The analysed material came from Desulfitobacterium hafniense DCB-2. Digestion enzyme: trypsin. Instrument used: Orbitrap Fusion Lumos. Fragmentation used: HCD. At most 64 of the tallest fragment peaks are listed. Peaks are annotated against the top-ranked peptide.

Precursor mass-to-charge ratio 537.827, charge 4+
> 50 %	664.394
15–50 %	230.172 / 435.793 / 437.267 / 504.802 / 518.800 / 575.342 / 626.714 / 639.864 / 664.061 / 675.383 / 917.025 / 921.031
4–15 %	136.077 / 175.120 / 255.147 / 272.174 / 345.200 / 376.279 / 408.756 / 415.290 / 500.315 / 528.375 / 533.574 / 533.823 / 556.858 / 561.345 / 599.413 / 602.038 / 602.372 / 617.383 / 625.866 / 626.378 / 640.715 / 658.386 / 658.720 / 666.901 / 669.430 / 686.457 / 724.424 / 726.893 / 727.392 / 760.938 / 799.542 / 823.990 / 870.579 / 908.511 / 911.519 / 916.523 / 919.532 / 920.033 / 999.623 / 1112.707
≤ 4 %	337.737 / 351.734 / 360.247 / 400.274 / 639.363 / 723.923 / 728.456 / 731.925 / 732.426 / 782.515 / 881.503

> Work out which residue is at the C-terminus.
The residue is arginine (R).

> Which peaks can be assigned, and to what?
  175.120 y1+ +R
  272.174 y2+ +P
  686.457 y4+ +GK(+229.16)
  799.542 y5+ +L
  400.274 y5++
  870.579 y6+ +A
  435.793 y6++
  999.623 y7+ +E
  500.315 y7++
  1112.707 y8+ +L
  556.858 y8++
  666.901 y10++ +GY
  723.923 y11++ +N
  602.038 y12+++ +K(+229.16)
  345.200 b1+ +(+229.16)-D
  351.734 b2++ +K(+229.16)
  408.756 b3++ +N
  437.267 b4++ +G
  518.800 b5++ +Y
  575.342 b6++ +L
  639.864 b7++ +E
  675.383 b8++ +A
  731.925 b9++ +L
  626.378 b11+++ +GK(+229.16)
  255.147 y2-NH3+
  669.430 y4-NH3+
  782.515 y5-NH3+
  658.386 y10-NH3++
  533.574 prec-NH3++++
  415.290 internal-GK(+229.16)
  528.375 internal-LGK(+229.16)
  599.413 internal-ALGK(+229.16)
  136.077 imm Y
  230.172 whole tag
  533.823 prec-NH3++++ iso1
  602.372 y12+++ iso1
  626.714 b11+++ iso1
  724.424 y11++ iso1
  732.426 b9++ iso1

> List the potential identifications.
{"(+229.16)-DK(+229.16)NGYLEALGK(+229.16)PR": 0.99}

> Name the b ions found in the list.
b1, b2, b3, b4, b5, b6, b7, b8, b9 and b11.

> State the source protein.
Band 7 protein (Dhaf_3314, B8G2I2), residues 190 to 202.

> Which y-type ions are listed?
y1, y2, y4, y5, y6, y7, y8, y10, y11 and y12.

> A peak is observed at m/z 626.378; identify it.
That's b11+++ at m/z 626.378, in other words the first 11 residues (DKNGYLEALGK), charge 3+.